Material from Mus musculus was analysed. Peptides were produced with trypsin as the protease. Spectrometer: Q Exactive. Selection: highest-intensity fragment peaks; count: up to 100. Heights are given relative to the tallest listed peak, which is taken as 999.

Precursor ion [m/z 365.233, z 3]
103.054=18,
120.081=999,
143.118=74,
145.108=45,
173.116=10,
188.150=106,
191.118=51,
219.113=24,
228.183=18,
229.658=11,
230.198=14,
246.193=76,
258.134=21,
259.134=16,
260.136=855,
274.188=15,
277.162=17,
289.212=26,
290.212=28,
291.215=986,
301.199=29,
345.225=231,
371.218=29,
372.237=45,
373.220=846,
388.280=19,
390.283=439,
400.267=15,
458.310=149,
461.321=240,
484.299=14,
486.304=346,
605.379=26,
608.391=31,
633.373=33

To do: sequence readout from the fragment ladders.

The precursor, m/z 365.233 with charge state 3+, has neutral mass 1092.677 Da.

y ladder (C-terminus first), start = water + proton (19.018):
y1 291.215: +272.197 = K(+144.10)
y2 390.283: +99.068 = V
y3 461.321: +71.038 = A
y4 608.391: +147.070 = F
MH+ minus the last y ion: 485.29 = a stretch that the mass alone does not identify

The b ladder begins at 1.007 (a proton) and is read from the N-terminus:
b1 260.136: +259.129 = D with the terminal +144.10
b2 373.220: +113.084 = L/I
b3 486.304: +113.084 = L/I
b4 633.373: +147.069 = F
What remains between the final b ion and the whole peptide (MH+, less water)? 442.30 = a stretch that the mass alone does not identify

For the matched peptide, [iTRAQ4plex]-DIIFAVK[iTRAQ4plex], the calculated mass is 1092.679 Da. Caveat: nothing in these steps tells L from I.

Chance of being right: 99%
What each peak is: {"y1+": 291.215, "y2+": 390.283, "y3+": 461.321, "y4+": 608.391, "b1+": 260.136, "b2+": 373.220, "b3+": 486.304, "b4+": 633.373, "y1-NH3+": 274.188, "a2+": 345.225, "a3+": 458.310, "a4+": 605.379, "internal-FA-CO": 191.118, "internal-FA": 219.113, "Imm-F": 120.081, "tag ion": 145.108}